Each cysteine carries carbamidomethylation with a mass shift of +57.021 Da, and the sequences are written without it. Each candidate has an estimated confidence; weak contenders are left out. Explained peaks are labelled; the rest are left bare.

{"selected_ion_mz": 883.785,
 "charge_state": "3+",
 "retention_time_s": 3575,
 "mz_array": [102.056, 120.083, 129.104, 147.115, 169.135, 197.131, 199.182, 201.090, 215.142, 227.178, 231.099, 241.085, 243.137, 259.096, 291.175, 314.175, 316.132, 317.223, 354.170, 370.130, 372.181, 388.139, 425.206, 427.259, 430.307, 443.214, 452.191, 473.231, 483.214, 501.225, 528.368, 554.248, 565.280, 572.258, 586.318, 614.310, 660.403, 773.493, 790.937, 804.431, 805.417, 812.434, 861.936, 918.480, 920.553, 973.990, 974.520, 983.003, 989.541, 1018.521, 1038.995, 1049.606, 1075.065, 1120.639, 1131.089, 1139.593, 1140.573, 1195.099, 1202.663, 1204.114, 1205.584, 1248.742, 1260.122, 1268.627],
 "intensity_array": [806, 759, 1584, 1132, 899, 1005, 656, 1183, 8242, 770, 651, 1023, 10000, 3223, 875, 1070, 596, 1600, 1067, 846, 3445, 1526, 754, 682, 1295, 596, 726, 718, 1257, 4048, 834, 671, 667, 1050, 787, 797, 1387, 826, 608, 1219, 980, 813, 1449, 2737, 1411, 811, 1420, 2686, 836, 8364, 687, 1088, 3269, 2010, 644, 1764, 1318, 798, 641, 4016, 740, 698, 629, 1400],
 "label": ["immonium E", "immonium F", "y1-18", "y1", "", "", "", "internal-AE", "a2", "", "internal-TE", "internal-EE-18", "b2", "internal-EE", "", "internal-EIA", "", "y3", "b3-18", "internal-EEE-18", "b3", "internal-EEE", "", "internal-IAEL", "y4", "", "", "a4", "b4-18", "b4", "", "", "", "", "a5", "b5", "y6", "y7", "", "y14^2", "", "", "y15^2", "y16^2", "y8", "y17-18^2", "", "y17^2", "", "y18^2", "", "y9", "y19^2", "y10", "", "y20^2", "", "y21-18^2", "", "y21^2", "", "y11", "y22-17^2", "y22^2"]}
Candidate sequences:
1. IEEEIAELDDDEKAEFLTELGIK (confidence 99%)
Molecular formula: C116H185N25O45
Cleavages seen: 18 of 22
Protein match: Ribosome-binding ATPase YchF (ychF, A0AAW9KBN5)
Residues: 243-265
Organism: Carnobacterium maltaromaticum
Neutral mass: 2648.333 Da
Order not fixed by the main ion series: D10-E12, T18-E19, G21-I22

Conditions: The protein sample was treated with trypsin for digestion. Peptides were fragmented with HCD and the spectra were recorded on Q Exactive HF-X.